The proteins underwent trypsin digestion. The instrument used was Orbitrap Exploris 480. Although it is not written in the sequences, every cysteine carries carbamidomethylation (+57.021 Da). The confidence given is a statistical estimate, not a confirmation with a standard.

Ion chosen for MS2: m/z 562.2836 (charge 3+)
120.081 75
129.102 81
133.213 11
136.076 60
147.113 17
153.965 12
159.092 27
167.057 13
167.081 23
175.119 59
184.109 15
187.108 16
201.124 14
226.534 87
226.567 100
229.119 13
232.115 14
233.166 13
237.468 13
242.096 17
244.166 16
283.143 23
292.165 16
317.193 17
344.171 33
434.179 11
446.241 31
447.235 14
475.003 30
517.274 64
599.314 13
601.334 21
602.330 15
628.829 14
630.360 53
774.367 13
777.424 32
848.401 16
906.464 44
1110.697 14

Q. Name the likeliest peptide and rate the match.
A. QMVEYKEFLAEAAR (confident, 99%)

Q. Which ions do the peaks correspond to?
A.
- 120.081: imm(F)
- 136.076: imm(Y)
- 175.119: y1
- 201.124: internal VE-CO
- 229.119: internal VE
- 232.115: a2
- 242.096: b2-H2O
- 292.165: internal YK
- 317.193: y3
- 446.241: y4
- 517.274: y5
- 599.314: y10^2
- 630.360: y6
- 777.424: y7
- 906.464: y8

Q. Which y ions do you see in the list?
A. y1, y3, y4, y5, y6, y7, y8 and y10.